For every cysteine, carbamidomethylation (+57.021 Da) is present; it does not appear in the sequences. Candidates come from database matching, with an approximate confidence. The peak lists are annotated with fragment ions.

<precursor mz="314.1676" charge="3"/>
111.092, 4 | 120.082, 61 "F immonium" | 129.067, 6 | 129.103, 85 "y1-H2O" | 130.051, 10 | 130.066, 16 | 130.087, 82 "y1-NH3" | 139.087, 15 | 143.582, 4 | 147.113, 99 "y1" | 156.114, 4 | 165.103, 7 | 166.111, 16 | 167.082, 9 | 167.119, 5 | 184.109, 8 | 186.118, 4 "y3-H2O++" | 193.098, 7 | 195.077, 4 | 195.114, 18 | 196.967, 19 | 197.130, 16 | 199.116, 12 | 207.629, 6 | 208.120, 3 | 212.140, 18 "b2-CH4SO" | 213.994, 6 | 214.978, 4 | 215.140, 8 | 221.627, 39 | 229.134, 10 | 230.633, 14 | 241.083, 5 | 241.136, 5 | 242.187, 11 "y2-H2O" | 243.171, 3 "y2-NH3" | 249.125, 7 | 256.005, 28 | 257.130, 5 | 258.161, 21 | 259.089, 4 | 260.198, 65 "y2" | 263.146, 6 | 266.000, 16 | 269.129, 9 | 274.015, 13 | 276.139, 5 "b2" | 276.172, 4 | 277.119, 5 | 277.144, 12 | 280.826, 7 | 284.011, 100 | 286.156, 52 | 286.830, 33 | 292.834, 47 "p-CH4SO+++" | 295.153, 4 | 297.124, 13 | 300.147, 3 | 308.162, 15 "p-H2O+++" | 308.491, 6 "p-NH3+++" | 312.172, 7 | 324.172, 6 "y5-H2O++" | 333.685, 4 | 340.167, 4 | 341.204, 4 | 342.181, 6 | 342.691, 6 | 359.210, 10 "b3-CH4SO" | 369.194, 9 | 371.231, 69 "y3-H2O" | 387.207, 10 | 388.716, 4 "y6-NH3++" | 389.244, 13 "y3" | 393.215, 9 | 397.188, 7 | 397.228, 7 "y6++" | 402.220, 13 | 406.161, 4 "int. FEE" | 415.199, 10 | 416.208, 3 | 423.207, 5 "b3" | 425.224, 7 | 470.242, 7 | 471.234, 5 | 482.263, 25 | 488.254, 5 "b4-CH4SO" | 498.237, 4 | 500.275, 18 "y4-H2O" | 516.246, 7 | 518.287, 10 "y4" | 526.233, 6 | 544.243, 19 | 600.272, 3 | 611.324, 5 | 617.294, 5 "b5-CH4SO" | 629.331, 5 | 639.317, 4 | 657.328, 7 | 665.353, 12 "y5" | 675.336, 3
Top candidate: M(+15.99)KFEELK 0.99
Chemical formula: C42H69N9O13S; Error: +7.9 ppm; Backbone bonds with an ion: 6 of 6; Protein: Ubiquitin domain-containing protein 2 (UBTD2, Q8WUN7); Position in protein: 205-211; Protein's organism: Homo sapiens; Neutral mass: 939.481 Da; Order taken from the database: none

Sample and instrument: Sample organism: Homo sapiens. Proteins were cut into peptides with trypsin. Fragmentation was carried out by HCD.